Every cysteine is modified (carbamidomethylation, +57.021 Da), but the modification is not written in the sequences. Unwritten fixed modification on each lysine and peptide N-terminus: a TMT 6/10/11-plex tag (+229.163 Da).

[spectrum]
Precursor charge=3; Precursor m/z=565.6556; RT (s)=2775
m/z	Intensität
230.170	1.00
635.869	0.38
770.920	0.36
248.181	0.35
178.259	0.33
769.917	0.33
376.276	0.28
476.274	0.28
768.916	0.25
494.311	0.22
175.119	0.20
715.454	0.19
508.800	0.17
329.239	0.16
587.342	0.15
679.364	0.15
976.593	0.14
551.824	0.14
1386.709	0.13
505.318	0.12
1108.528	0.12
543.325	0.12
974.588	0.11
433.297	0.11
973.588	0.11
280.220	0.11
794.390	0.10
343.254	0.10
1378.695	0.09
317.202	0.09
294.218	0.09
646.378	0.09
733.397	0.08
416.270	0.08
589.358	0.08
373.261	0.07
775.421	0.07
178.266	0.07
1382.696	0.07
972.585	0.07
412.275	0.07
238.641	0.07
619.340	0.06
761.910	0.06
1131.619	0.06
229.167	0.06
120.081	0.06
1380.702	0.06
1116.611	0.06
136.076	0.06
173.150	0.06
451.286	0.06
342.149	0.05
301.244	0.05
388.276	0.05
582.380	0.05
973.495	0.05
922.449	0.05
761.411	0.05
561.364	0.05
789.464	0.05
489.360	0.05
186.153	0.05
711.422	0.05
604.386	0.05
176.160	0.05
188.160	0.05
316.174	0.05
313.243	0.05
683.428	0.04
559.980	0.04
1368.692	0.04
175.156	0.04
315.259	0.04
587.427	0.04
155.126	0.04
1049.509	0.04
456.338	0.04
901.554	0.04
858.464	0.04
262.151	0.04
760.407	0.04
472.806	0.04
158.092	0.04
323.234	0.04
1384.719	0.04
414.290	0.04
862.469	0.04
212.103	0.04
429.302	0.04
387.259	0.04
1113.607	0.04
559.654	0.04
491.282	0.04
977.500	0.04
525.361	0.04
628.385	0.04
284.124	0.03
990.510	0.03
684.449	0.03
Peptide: KWQDDMGK
Confidence in the match: firm
Formula: C67[13C]12H126N15[15N]3O20S; Error: +1.2 ppm; Intensity explained: 25%; Order not fixed by the main ion series: none
Explained peaks: 376.276 [y1+]; 433.297 [y2+]; 679.364 [y4+]; 794.390 [y5+]; 922.449 [y6+]; 1108.528 [y7+]; 587.427 [b1+]; 294.218 [b1++]; 387.259 [b2++]; 451.286 [b3++]; 508.800 [b4++]; 1131.619 [b5+]; 416.270 [y2-NH3+]; 1113.607 [b5-H2O+]; 559.654 [prec-H2O+++]; 559.980 [prec-NH3+++]; 230.170 [cleaved tag]

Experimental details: Taxonomy: Cricetulus griseus. Sample conditions: tmt channels: CHO-K1-IgG cells, CHL-YN-IgG cells, lung tissue (triplicates); fraction: 12. Peptides were produced with trypsin as the protease. Instrument used: Orbitrap Fusion Lumos. Fragmentation used: HCD.